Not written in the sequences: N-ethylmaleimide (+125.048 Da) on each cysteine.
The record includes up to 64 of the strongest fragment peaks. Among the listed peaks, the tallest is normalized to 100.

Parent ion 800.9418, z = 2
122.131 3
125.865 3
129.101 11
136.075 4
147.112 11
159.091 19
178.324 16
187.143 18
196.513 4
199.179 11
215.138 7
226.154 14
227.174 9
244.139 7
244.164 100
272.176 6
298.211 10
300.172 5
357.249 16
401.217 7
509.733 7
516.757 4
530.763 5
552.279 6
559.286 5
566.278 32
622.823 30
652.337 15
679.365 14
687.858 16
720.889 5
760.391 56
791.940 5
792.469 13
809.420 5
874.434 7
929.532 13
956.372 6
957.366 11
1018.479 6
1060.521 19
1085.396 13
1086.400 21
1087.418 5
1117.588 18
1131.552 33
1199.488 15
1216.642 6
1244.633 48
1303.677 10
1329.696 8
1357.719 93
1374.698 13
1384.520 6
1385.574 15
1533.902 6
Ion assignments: 147.112 = y1; 244.164 = y2; 357.249 = y3; 792.469 = y8; 929.532 = y9; 1117.588 = y11; 1303.677 = y12; 652.337 = y12++; 1374.698 = y13; 687.858 = y13++; 227.174 = b2; 298.211 = b3; 809.420 = b7; 1060.521 = b10; 530.763 = b10++; 1131.552 = b11; 566.278 = b11++; 1244.633 = b12; 622.823 = b12++; 1357.719 = b13; 679.365 = b13++; 129.101 = y1-H2O; 226.154 = y2-H2O; 199.179 = a2; 1216.642 = a12; 791.940 = p-H2O++; 159.091 = Imm-W
Candidate sequences:
  LIAWGMHGGHAIIPK, probability 99%
Mods: none; Calculated monoisotopic mass: 1599.8708 Da; Order not shown by the fragments: G5-M6, G8-H10

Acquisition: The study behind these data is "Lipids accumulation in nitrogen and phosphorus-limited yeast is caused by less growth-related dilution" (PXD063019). The study's record names Yarrowia lipolytica and Rhodotorula toruloides. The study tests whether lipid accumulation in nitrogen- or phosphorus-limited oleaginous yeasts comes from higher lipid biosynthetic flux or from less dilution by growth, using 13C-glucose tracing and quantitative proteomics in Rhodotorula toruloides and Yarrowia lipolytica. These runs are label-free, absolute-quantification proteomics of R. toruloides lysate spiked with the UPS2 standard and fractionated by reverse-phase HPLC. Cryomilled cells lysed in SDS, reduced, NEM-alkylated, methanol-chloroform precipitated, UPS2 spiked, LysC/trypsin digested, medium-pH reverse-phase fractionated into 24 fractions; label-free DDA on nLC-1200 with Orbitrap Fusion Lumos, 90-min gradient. Sample conditions: strain: IFO0880; material: cells; method: label-free data-dependent acquisition, Orbitrap Fusion Lumos. Enzyme used for proteolysis: trypsin. Dissociation method: HCD.